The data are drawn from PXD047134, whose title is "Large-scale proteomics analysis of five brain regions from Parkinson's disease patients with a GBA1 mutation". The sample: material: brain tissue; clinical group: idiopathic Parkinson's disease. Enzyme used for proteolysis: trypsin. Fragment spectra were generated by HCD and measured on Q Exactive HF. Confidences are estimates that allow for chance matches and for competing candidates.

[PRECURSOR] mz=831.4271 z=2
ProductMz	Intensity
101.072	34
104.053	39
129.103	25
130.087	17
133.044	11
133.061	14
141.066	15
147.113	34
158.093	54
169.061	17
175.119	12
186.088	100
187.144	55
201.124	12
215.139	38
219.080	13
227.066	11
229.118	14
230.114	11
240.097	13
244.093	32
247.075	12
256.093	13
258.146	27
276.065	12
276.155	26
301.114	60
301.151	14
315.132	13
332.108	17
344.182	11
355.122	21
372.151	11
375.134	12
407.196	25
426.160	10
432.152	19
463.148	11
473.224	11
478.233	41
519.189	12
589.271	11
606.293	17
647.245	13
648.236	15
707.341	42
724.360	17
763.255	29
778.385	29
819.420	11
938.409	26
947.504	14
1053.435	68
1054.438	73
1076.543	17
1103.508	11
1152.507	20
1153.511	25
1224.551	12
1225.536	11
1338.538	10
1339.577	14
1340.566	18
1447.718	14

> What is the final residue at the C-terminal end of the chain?
K, that is, lysine.

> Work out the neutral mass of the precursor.
1660.840 Da, calculated as (m/z − 1.00728) × 2.

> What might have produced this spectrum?
  TIEELEKEMLNGQK: 0.99

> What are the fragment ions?
immonium Q at 101.072 | immonium M at 104.053 | y1-H2O+ at 129.103 | y1-NH3+ at 130.087 | y1+ at 147.113 | a2+ at 187.144 | b2+ at 215.139 | y2-NH3+ at 258.146 | b3+ at 344.182 | b4+ at 473.224 | b8-NH3++ at 478.233 | y12++ at 724.360 | y8+ at 947.504 | y9+ at 1076.543 | y12+ at 1447.718
Probable co-eluting peptide: NADMSEDMQQDAVDC(+57.02)ATQAMEK, 3+, precursor 830.00. Ions: b2+ at 186.088 | y2+ at 276.155 | b3+ at 301.114 | y3+ at 407.196 | b4+ at 432.152 | b5+ at 519.189 | y5+ at 606.293 | y6+ at 707.341 | b7+ at 763.255 | y8+ at 938.409 | y9+ at 1053.435 | y10+ at 1152.507